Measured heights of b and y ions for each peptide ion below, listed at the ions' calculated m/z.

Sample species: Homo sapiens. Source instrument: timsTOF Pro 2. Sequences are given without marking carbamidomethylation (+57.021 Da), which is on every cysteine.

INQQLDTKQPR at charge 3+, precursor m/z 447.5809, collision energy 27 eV
> 985.543=44 y8
> 857.484=74 y7
> 744.400=100 y6
> 629.373=45 y5
> 614.326=50 y10²⁺
> 597.336=22 b5
> 557.304=29 y9²⁺
> 528.325=47 y4
> 493.275=19 y8²⁺
> 484.251=11 b4
> 429.246=26 y7²⁺
> 400.230=65 y3
> 372.704=39 y6²⁺
> 315.190=34 y5²⁺
> 272.172=11 y2

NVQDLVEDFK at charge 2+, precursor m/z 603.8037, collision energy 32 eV
> 993.489=86 y8
> 913.426=59 b8
> 865.430=48 y7
> 750.403=24 y6
> 637.319=100 y5
> 409.208=31 y3
> 342.177=61 b3

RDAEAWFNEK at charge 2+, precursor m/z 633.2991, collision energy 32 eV
> 1119.485=34 b9
> 1109.490=79 y9
> 994.463=100 y8
> 923.426=32 y7
> 876.400=56 b7
> 794.383=69 y6
> 729.331=50 b6
> 723.346=75 y5
> 543.252=32 b5
> 537.267=38 y4
> 472.215=8 b4
> 390.198=62 y3
> 343.172=66 b3
> 272.135=66 b2

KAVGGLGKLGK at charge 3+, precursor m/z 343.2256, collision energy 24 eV
> 729.462=61 y8
> 711.451=63 b8
> 672.440=30 y7
> 615.419=15 y6
> 583.356=19 b7
> 526.335=44 b6
> 502.335=100 y5
> 445.313=9 y4
> 414.769=28 y9²⁺
> 413.251=15 b5
> 365.235=21 y8²⁺
> 356.229=33 b4
> 317.218=29 y3
> 299.208=15 b3

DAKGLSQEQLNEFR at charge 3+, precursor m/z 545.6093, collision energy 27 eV
> 1070.548=39 b10
> 957.464=26 b9
> 935.458=100 y7
> 829.405=49 b8
> 806.416=35 y6
> 724.878=91 y12²⁺
> 700.362=52 b7
> 678.357=63 y5
> 657.320=85 b12²⁺
> 632.320=99 y10²⁺
> 575.778=65 y9²⁺
> 572.304=62 b6
> 565.273=52 y4
> 535.777=78 b10²⁺
> 485.272=52 b5
> 451.230=54 y3
> 415.206=9 b8²⁺
> 350.685=69 b7²⁺
> 322.187=54 y2
> 315.166=45 b3

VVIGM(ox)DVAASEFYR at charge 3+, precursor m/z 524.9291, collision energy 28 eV
> 1261.552=49 y11
> 1057.495=55 y9
> 872.455=10 b9
> 843.400=86 y7
> 801.417=34 b8
> 772.362=30 y6
> 730.380=44 b7
> 701.325=65 y5
> 631.312=37 b6
> 631.280=100 y11²⁺
> 614.293=40 y4
> 485.251=53 y3
> 369.250=20 b4
> 338.182=68 y2

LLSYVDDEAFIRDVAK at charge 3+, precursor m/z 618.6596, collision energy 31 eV
> 1377.701=17 y12
> 1278.632=15 y11
> 1163.605=7 y10
> 1048.579=16 y9
> 919.536=29 y8
> 870.944=33 y15²⁺
> 848.499=15 y7
> 814.402=100 y14²⁺
> 806.393=17 b7
> 770.886=31 y13²⁺
> 701.430=19 y6
> 689.354=20 y12²⁺
> 639.820=45 y11²⁺
> 588.346=5 y5
> 582.306=7 y10²⁺
> 524.793=16 y9²⁺
> 317.218=14 y3
> 314.207=20 b3
> 227.175=27 b2

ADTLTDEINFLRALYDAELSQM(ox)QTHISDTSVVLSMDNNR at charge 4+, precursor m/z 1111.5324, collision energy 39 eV
> 1547.245=51 b27²⁺
> 1350.632=41 y12
> 1235.605=41 y11
> 1134.557=29 y10
> 1083.042=48 b19²⁺
> 1047.525=38 y9
> 948.457=49 y8
> 926.460=8 b16²⁺
> 868.946=59 b15²⁺
> 849.388=23 y7
> 844.407=68 y15²⁺
> 787.415=45 b14²⁺
> 746.320=43 b7
> 736.304=100 y6
> 730.873=46 b13²⁺
> 695.354=54 b12²⁺
> 649.272=39 y5
> 518.232=33 y4
> 502.251=19 b5
> 474.732=41 y8²⁺
> 403.205=51 y3
> 289.162=28 y2